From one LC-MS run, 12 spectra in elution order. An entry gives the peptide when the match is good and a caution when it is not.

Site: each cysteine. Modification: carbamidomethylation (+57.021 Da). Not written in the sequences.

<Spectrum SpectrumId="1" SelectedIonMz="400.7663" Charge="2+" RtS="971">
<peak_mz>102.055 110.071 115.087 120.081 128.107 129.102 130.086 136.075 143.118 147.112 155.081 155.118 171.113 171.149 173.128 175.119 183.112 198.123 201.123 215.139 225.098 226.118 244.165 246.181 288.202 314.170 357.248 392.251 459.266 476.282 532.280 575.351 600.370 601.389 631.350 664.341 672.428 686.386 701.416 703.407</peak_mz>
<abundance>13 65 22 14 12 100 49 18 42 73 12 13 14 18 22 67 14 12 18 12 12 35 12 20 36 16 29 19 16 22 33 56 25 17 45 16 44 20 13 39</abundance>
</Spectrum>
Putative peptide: KALELVK
Confidence in the match: fairly high
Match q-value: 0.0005
Order taken from the database: L3-L5
Peak assignments: 102.055 imm(E); 129.102 y1-H2O+; 130.086 y1-NH3+; 147.112 y1+; 183.112 b2-NH3+; 246.181 y2+; 314.170 int ALE; 392.251 parent-NH3++; 601.389 y5+; 672.428 y6+

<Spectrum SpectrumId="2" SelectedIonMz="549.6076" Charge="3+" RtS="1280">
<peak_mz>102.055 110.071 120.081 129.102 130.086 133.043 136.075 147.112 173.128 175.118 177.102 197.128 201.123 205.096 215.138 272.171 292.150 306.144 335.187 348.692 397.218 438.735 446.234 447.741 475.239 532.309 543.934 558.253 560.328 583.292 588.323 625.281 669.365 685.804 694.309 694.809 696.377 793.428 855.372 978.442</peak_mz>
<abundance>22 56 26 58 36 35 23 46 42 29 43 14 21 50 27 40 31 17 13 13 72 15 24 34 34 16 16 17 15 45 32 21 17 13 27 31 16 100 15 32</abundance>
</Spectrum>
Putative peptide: RNFGLCTEHTGNLK
Confidence in the match: fairly high
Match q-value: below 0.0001
Order taken from the database: R1-G4, C6-E8, T10-N12
Peak assignments: 102.055 imm(E); 110.071 imm(H); 120.081 imm(F); 129.102 y1-H2O+; 130.086 y1-NH3+; 133.043 imm(C(cam)); 147.112 y1+; 335.187 y6++; 475.239 b4+; 532.309 y5+; 543.934 parent-NH3+++; 558.253 b9++; 560.328 a5+; 588.323 b5+; 669.365 y6+; 694.309 b12++; 694.809 b12++ M+1; 978.442 b8+
Another precursor seems to contribute: GFTPLHEAAR [z=2] - 175.118 y1+; 205.096 b2+; 306.144 b3+; 446.234 y4+; 583.292 y5+; 696.377 y6+; 793.428 y7+

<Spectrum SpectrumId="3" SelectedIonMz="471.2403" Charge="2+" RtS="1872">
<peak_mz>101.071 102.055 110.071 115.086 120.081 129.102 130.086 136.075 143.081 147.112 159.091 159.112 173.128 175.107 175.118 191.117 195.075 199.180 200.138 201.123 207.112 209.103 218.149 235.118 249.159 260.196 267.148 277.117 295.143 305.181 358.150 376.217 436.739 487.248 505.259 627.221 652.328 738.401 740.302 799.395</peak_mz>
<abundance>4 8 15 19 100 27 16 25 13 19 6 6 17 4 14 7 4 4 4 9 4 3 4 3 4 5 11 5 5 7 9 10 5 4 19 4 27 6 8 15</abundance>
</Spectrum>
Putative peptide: AAFFEASAK
Confidence in the match: high
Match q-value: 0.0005
Order taken from the database: none
Peak assignments: 102.055 imm(E); 115.086 a2+; 120.081 imm(F); 129.102 y1-H2O+; 130.086 y1-NH3+; 143.081 b2+; 147.112 y1+; 200.138 y2-H2O+; 201.123 y2-NH3+; 218.149 y2+; 267.148 int FF-CO; 277.117 int FE; 295.143 int FF; 305.181 y3+; 376.217 y4+; 487.248 y5-H2O+; 505.259 y5+; 652.328 y6+; 799.395 y7+

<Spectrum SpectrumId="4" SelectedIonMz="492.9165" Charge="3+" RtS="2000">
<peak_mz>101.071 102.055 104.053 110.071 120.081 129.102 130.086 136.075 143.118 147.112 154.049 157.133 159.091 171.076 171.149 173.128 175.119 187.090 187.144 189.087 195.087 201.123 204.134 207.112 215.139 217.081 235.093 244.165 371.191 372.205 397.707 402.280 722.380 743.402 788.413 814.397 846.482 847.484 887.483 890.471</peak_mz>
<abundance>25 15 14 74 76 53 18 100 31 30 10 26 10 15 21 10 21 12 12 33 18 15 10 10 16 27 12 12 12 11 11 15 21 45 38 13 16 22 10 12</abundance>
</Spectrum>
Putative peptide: SELEQFPEDVRK
Confidence in the match: fairly high
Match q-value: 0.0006
Order taken from the database: S1-E2, L3-Q5, P7-D9, V10-R11
Peak assignments: 101.071 imm(Q); 102.055 imm(E); 120.081 imm(F); 129.102 y1-H2O+; 130.086 y1-NH3+; 147.112 y1+; 189.087 a2+; 217.081 b2+; 371.191 int LEQ; 372.205 y6++; 402.280 y3+; 743.402 y6+; 890.471 y7+

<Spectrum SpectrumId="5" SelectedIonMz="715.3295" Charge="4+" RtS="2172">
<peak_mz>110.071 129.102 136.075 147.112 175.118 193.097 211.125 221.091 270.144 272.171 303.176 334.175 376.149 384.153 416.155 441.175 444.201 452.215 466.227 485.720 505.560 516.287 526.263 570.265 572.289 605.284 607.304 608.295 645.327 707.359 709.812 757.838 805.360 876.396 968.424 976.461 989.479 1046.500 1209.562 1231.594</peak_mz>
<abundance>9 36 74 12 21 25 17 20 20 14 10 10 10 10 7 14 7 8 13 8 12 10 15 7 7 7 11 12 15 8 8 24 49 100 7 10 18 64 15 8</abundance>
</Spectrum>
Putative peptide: KYSHGQADTLNEPYDYGSIM(ox)HYPR
Confidence in the match: fairly high
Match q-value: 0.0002
Order taken from the database: K1-D8, T9-N11, P13-D15, G17-M20, H21-Y22
Peak assignments: 110.071 imm(H); 136.075 imm(Y); 175.118 y1+; 272.171 y2+; 376.149 int PYD; 444.201 b8++; 485.720 b9-H2O++; 505.560 y12+++; 570.265 y9++; 572.289 y4+; 608.295 b11++; 757.838 y12++; 976.461 y8+

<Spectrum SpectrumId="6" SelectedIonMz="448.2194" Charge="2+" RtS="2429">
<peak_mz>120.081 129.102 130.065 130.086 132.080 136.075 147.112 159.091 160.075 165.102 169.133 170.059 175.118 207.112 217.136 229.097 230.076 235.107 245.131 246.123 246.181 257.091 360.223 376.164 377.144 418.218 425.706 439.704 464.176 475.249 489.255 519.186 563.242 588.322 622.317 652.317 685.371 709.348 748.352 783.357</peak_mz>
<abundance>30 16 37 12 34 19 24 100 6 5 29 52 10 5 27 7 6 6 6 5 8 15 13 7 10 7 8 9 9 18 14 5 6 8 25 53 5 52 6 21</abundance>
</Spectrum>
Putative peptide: WSFDNVK
Confidence in the match: high
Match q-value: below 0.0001
Order taken from the database: none
Peak assignments: 120.081 imm(F); 129.102 y1-H2O+; 130.086 y1-NH3+; 147.112 y1+; 159.091 imm(W); 207.112 int SF-CO; 230.076 int DN; 235.107 int SF; 246.123 a2+; 246.181 y2+; 360.223 y3+; 377.144 int FDN; 439.704 parent-NH3++; 464.176 int SFDN; 475.249 y4+; 622.317 y5+; 709.348 y6+

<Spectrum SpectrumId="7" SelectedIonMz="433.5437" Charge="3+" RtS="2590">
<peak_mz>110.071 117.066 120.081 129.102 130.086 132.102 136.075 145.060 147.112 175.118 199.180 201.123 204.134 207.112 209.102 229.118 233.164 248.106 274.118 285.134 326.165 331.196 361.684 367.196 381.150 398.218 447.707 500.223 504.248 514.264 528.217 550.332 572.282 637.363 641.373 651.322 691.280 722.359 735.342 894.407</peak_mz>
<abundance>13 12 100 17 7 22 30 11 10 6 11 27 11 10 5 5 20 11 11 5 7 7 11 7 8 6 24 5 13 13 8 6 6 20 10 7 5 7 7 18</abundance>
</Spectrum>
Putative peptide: GSFLGDAHFYGK
Confidence in the match: high
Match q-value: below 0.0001
Order taken from the database: G1-S2, G5-D6
Peak assignments: 110.071 imm(H); 117.066 a2+; 120.081 imm(F); 129.102 y1-H2O+; 130.086 y1-NH3+; 136.075 imm(Y); 145.060 b2+; 147.112 y1+; 204.134 y2+; 209.102 int AH; 274.118 b3-H2O+; 285.134 int HF; 326.165 y5++; 361.684 y6++; 367.196 y3+; 381.150 int GDAH; 447.707 y8++; 504.248 y9++; 514.264 y4+; 651.322 y5+; 722.359 y6+; 894.407 y8+

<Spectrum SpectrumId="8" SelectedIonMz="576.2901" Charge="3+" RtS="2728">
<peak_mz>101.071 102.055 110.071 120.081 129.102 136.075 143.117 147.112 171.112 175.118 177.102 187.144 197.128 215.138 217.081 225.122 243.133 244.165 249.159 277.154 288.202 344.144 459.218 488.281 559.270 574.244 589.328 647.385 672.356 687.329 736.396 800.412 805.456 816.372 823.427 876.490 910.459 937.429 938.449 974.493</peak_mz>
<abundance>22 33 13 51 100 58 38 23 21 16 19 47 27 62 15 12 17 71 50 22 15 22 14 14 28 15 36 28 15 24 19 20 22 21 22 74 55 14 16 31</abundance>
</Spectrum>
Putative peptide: GFKFESETDTEVIPK
Confidence in the match: low
Peak assignments: 102.055 imm(E); 120.081 imm(F); 129.102 y1-H2O+; 147.112 y1+; 177.102 a2+; 244.165 y2+

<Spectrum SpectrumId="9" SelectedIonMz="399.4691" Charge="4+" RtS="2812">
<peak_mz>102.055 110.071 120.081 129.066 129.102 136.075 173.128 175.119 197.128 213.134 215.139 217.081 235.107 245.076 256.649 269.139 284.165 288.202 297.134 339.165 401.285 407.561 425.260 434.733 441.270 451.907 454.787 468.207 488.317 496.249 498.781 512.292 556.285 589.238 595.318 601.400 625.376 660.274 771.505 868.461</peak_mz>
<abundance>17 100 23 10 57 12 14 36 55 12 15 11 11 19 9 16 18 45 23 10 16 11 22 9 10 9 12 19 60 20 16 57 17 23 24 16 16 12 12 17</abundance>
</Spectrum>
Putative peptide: QLDELKNELSHLR
Confidence in the match: high
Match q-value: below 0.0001
Order taken from the database: Q1-L2, D3-L5, N7-E8
Peak assignments: 102.055 imm(E); 110.071 imm(H); 175.119 y1+; 213.134 y3++; 217.081 int DE-CO; 245.076 int DE; 256.649 y4++; 288.202 y2+; 339.165 b3-H2O+; 425.260 y3+; 434.733 y7++; 451.907 y11+++; 468.207 b4-H2O+; 498.781 y8++; 512.292 y4+; 625.376 y5+; 868.461 y7+

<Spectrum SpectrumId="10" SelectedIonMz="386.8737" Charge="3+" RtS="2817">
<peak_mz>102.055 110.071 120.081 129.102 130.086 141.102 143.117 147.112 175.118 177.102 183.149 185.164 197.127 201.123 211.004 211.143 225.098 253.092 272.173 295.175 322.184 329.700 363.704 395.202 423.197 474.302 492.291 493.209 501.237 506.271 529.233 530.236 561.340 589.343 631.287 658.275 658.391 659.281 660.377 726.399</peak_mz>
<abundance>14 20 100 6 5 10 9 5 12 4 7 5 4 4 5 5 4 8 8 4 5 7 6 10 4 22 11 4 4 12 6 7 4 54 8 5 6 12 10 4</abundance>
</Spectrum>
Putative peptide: FGLDHPGIFR
Confidence in the match: high
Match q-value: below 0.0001
Order taken from the database: G2-D4, G7-I8
Peak assignments: 110.071 imm(H); 120.081 imm(F); 175.118 y1+; 177.102 a2+; 225.098 int DH-CO; 253.092 int DH; 295.175 y5++; 322.184 y2+; 363.704 y6++; 423.197 int GLDH; 492.291 y4+; 506.271 y9++; 589.343 y5+; 726.399 y6+

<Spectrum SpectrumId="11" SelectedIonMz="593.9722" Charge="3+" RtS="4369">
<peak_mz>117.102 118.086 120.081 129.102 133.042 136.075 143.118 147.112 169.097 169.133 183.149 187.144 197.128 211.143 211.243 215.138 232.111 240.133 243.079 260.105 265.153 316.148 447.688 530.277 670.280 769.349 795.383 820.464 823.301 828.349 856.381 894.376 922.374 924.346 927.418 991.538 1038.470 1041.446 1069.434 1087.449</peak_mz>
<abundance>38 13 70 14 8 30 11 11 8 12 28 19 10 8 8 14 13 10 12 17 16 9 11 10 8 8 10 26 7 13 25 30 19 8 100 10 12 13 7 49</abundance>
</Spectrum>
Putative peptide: TLSLDIVDQYENLEK
Confidence in the match: fairly high
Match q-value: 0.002
Order taken from the database: T1-L2, S3-D5, I6-V7, D8-Q9, Y10-E14
Peak assignments: 129.102 y1-H2O+; 136.075 imm(Y); 147.112 y1+; 187.144 a2+; 197.128 b2-H2O+; 215.138 b2+; 530.277 b5+; 795.383 y6+; 1038.470 y8+

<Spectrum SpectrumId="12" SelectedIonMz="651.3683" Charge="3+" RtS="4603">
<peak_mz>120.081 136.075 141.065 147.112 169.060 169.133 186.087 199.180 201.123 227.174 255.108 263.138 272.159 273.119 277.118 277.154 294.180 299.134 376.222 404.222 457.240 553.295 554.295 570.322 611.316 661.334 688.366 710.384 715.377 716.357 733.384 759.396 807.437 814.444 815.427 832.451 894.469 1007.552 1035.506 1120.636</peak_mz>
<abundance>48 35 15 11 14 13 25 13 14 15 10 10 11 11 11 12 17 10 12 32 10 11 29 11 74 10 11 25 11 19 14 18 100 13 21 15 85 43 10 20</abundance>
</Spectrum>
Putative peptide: ANSALLYVILSPVGPYFK
Confidence in the match: high
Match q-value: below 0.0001
Order taken from the database: A1-N2, A4-L5, P15-Y16
Peak assignments: 120.081 imm(F); 136.075 imm(Y); 147.112 y1+; 169.060 b2-NH3+; 186.087 b2+; 199.180 int LL-CO; 201.123 int LS; 227.174 int LL; 255.108 b3-H2O+; 263.138 int YV; 272.159 int SAL; 273.119 b3+; 277.154 y2-NH3+; 294.180 y2+; 376.222 int LYV; 404.222 y7++; 457.240 b5+; 553.295 b6-NH3+; 554.295 y4+; 570.322 b6+; 611.316 y5+; 661.334 int PVGPYF; 710.384 y6+; 715.377 b7-H2O+; 716.357 b7-NH3+; 733.384 b7+; 807.437 y7+; 814.444 b8-H2O+; 815.427 b8-NH3+; 832.451 b8+; 894.469 y8+; 1007.552 y9+; 1120.636 y10+

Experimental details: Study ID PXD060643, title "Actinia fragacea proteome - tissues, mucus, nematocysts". Material from Actinia fragacea was analysed. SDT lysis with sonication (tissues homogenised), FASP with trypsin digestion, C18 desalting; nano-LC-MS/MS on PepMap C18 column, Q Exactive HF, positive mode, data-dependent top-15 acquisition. Experimental condition: material: nematocysts; extract: SDT buffer protein extract, trypsin digest. Proteins were subjected to digestion with trypsin. The spectra were recorded on Q Exactive HF.